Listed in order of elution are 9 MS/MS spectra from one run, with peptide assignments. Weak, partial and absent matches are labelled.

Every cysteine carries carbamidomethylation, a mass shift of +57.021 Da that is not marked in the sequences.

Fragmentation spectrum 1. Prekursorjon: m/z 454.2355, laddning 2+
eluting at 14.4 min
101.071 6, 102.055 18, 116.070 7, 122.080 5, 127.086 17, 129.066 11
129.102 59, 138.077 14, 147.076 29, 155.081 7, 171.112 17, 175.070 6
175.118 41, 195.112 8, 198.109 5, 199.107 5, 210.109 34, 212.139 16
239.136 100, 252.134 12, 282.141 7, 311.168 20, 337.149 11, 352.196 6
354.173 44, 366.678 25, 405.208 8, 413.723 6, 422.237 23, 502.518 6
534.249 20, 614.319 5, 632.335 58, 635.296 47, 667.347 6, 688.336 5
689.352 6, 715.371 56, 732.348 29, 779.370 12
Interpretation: KM(ox)SQLER
Estimated probability: 75%
Other contenders: other (25%)
Identified fragments:
y1	175.118
y5	632.335
y6	779.370
y5-18	614.319
y6-64	715.371
b2-64	212.139
precursor-64^2	422.237
imm Q	101.071
imm E	102.055

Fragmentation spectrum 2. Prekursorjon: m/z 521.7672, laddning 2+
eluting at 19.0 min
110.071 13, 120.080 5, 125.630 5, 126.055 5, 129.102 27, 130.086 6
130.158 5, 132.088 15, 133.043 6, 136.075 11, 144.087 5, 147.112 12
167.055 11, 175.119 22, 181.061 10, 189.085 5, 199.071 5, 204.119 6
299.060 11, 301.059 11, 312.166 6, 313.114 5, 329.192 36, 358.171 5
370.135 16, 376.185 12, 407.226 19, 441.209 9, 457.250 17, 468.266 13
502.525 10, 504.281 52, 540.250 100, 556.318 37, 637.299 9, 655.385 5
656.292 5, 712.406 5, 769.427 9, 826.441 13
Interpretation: ESGGGVVQPGR
Estimated probability: 99%
Residues whose order the peaks leave open: E1-S2, P9-G10
Identified fragments:
y1	175.119
y3	329.192
y4	457.250
y5	556.318
y6	655.385
y7	712.406
y8	769.427
y9	826.441
y3-17	312.166
b2-18	199.071
b4-18	313.114
b5-18	370.135
a2	189.085

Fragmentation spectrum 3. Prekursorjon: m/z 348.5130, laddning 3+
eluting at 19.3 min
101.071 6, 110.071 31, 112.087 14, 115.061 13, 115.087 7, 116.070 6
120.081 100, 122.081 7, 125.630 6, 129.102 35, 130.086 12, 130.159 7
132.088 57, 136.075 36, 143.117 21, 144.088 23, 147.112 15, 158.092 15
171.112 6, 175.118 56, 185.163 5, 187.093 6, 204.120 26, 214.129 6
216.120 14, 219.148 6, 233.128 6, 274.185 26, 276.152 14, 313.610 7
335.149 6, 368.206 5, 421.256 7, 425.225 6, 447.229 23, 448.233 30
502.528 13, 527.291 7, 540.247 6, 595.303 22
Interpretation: RGPGGDPPYK
Estimated probability: 90%
Protein match: Mucin-5B (MUC5B, Q9HC84); Residues whose order the peaks leave open: R1-G2, P3-G4, P8-Y9
Identified fragments:
y1	147.112
y3^2	204.120
b2	214.129
b4	368.206
b5	425.225
b6	540.247
y1-18	129.102
y1-17	130.086
imm R-17	112.087
imm Y	136.075

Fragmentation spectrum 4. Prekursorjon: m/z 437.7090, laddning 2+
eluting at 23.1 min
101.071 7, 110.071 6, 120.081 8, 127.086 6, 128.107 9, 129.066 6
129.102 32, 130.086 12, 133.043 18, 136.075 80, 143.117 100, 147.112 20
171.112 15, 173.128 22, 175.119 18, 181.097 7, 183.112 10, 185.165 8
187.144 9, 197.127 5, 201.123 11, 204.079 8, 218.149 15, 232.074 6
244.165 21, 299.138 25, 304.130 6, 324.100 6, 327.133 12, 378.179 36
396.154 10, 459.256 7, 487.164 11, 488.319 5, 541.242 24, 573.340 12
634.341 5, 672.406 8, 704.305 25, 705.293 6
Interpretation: AVYYCAK
Estimated probability: 99%
Residues whose order the peaks leave open: A1-V2
Identified fragments:
y1	147.112
y2	218.149
y3	378.179
y4	541.242
y5	704.305
b2	171.112
y1-18	129.102
y1-17	130.086
y2-17	201.123
a2	143.117
int CA-28	204.079
int CA	232.074
int YY-28	299.138
int YC	324.100
int YY	327.133
int YYC	487.164
imm C(cam)	133.043
imm Y	136.075

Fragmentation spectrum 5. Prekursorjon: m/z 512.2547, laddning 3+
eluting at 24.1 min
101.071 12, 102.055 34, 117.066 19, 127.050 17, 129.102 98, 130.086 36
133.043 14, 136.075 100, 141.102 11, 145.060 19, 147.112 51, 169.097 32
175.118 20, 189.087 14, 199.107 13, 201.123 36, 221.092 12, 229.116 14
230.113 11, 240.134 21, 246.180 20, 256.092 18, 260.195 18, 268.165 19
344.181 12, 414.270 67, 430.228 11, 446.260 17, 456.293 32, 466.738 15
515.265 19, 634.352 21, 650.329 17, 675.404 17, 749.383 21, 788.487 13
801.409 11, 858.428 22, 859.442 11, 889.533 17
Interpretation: VEKPTCAN(deam)GYPAVK
Estimated probability: 90%
Protein match: Mucin-5AC (MUC5AC, P98088); Residues whose order the peaks leave open: V1-E2, K3-A7, G9-Y10, P11-A12
Identified fragments:
y1	147.112
y2	246.180
y4	414.270
y6	634.352
y7	749.383
b2	229.116
y1-18	129.102
y1-17	130.086
a2	201.123
int PAV	268.165
imm E	102.055
imm C(cam)	133.043
imm Y	136.075

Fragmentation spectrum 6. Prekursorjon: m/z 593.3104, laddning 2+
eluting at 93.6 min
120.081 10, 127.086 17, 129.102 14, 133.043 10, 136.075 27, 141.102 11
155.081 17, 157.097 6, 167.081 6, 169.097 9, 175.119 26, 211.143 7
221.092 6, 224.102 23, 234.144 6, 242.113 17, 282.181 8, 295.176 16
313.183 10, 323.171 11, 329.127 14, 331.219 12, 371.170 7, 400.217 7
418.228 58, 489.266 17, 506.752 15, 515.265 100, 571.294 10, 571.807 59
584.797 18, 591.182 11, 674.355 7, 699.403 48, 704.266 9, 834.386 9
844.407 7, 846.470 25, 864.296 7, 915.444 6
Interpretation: (carb)-IPACIAGERR
Estimated probability: 40%
Other contenders: other (60%)
Identified fragments:
y1	175.119
y2	331.219
y9^2	515.265
b1	157.097
y5-17	571.294
y7-17	844.407
y8-17	915.444
y9-17^2	506.752
a1	129.102
precursor-17^2	584.797
int PAC	329.127
imm C(cam)	133.043

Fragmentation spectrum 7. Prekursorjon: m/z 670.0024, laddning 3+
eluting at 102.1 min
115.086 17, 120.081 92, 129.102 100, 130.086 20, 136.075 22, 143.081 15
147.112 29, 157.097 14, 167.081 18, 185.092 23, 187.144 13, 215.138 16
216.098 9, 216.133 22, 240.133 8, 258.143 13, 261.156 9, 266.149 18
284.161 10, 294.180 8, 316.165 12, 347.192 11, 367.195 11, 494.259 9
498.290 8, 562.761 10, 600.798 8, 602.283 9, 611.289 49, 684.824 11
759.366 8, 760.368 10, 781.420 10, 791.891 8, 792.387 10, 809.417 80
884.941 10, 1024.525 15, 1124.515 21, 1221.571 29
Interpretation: AAPSVTLFPPSSEELQANK plus a sodium ion in place of a proton (+21.982 Da), site not determined
Estimated probability: 40%
Other contenders: other (60%)
Identified fragments:
y1	147.112
y2	261.156
y10	1124.515
y10^2	562.761
y11	1221.571
y11^2	611.289
y12^2	684.824
y14^2	791.891
y16^2	884.941
b2	143.081
b3	240.133
y1-18	129.102
y1-17	130.086
y11-18^2	602.283
a2	115.086
int PS-28	157.097
int PS-18	167.081
int PS	185.092
int TL-28	187.144
int TL	215.138
int PSV-18	266.149
int PSV	284.161
int PSVTL	498.290
imm F	120.081
y14^2 M+1	792.387

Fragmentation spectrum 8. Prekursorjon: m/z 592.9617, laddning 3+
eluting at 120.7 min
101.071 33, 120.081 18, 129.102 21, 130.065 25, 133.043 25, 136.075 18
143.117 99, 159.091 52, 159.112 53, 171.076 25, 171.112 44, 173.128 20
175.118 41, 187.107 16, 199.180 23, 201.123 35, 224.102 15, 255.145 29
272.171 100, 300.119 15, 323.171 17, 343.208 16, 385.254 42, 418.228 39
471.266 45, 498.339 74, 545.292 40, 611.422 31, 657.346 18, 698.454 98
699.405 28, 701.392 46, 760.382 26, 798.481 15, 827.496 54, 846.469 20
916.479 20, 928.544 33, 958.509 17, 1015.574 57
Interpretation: LLSQ(deam)ASGCALRDQAER selected as M+1
Estimated probability: 25%
Other contenders: NTEELDM(ox)AGVQSLVPR selected as M+2 (15%); LLSQASGCALRDQ(deam)AER selected as M+1 (5%); other (55%)
Identified fragments, assuming the first:
y1	175.118
y8	958.509
a2	199.180
imm Q	101.071
imm C(cam)	133.043

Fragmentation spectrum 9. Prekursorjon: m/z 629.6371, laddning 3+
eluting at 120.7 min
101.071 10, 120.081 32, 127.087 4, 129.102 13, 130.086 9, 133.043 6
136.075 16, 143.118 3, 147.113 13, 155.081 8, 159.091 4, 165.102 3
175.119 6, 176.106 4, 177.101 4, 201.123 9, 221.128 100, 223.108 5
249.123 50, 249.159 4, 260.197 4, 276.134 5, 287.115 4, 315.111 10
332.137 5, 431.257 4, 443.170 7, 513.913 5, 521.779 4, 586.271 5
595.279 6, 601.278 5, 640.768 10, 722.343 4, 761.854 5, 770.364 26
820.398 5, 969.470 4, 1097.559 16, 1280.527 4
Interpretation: TFVPGCQPGEFTLGNIK + a sodium ion in place of a proton (+21.982 Da) (site open)
Estimated probability: 40%
Other contenders: other (60%)
Identified fragments:
y1	147.113
y2	260.197
y4	431.257
y10	1097.559
y14^2	770.364
y14^3	513.913
b2	249.123
y1-18	129.102
y1-17	130.086
y14-17^2	761.854
a2	221.128
int PG-28	127.087
int PG	155.081
int PGC	315.111
int PGCQ	443.170
imm Q	101.071
imm F	120.081
imm C(cam)	133.043

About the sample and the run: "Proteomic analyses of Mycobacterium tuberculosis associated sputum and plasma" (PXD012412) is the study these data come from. The study covers Mycobacterium tuberculosis and Homo sapiens. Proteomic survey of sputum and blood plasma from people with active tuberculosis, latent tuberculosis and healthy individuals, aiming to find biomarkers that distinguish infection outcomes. Proteins were cut into peptides with trypsin. Spectra were recorded on Q Exactive using HCD fragmentation.